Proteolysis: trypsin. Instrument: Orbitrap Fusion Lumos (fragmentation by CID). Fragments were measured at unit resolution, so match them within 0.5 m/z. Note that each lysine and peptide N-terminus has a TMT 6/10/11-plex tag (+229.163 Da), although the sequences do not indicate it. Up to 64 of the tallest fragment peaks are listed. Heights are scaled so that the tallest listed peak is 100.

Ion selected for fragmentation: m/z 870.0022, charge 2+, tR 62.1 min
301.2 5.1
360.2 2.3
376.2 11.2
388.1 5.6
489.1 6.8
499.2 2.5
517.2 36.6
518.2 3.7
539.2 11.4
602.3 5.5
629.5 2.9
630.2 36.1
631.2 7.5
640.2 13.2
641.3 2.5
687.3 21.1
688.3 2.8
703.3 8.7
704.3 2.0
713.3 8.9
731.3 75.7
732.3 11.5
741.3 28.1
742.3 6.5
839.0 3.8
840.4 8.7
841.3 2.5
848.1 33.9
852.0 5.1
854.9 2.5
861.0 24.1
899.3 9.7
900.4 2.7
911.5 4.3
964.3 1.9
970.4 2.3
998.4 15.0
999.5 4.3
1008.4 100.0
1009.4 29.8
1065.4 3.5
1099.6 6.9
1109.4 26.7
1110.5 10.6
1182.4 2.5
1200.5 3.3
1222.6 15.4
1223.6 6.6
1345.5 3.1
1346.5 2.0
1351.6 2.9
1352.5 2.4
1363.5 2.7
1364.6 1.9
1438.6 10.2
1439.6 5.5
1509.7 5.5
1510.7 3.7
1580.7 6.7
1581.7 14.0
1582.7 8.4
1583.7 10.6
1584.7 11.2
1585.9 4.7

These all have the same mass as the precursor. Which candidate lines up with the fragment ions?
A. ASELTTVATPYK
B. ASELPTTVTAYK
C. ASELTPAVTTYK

Candidate C: ASELTPAVTTYK. Compare the matched b and y ions: 14 for A, 13 for B and 21 for C.

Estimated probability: 99%
Assigned peaks: 1008.4 y7, 731.3 b5, 517.2 b3, 630.2 b4, 1009.4 y7 13C, 741.3 y4, 1109.4 y8, 861.0 parent-18^2, 1222.6 y9, 998.4 b8, 640.2 y3, 732.3 b5 13C, 539.2 y2, 376.2 y1, 1110.5 y8 13C, 1438.6 y11, 899.3 b7, 713.3 b5-18, 703.3 a5, 840.4 y5, 631.2 b4 13C, 1099.6 b9, 489.1 a3, 1223.6 y9 13C, 742.3 y4 13C, 388.1 b2, 602.3 a4, 1439.6 y11 13C, 911.5 y6, 999.5 b8 13C, 518.2 b3 13C, 1200.5 b10, 1345.5 b11-18, 1351.6 y10, 900.4 b7 13C, 1363.5 b11, 641.3 y3 13C, 841.3 y5 13C, 499.2 b3-18, 1352.5 y10 13C, 970.4 a8, 360.2 a2, 1346.5 b11-18 13C, 1364.6 b11 13C